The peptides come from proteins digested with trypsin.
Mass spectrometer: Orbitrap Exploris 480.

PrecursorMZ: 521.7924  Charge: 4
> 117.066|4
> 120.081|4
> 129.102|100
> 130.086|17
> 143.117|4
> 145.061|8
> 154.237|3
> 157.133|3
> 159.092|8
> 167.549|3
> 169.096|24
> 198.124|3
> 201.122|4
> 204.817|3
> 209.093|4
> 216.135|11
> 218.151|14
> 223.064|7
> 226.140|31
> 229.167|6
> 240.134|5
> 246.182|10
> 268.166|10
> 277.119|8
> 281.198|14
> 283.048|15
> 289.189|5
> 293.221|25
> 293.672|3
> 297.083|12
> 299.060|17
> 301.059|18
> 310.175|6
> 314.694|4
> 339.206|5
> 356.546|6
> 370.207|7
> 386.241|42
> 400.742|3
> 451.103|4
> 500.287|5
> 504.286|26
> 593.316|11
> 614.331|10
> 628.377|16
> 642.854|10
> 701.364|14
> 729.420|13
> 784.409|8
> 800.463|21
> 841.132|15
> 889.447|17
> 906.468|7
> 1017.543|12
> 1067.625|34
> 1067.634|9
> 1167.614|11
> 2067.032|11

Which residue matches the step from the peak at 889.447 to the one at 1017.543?
With a residue mass of 128.095, lysine (K) matches the gap of 128.096.

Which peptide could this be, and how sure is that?
  SGPKPFSTSKPAVATNKPAAK (99%)

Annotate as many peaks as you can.
a2 (117.07), immonium F (120.08), y1-H2O (129.10), y1-NH3 (130.09), b2 (145.06), int PA (169.10), int SK-H2O (198.12), y2-NH3 (201.12), int SK (216.14), y2 (218.15), int PAA (240.13), int PAV (268.17), y3 (289.19), y6 2+ (314.69), int PAVA (339.21), y11 3+ (356.55), b4 (370.21), y4 (386.24), y8 2+ (400.74), b12 2+ (593.32), b6 (614.33), y6 (628.38), b13 2+ (642.85), b7 (701.36), y7 (729.42), b8-H2O (784.41), y8 (800.46), b9 (889.45), b10 (1017.54), y11 (1067.63), b12-H2O (1167.61)

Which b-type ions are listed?
b2, b4, b6, b7, b9, b10, b12 and b13.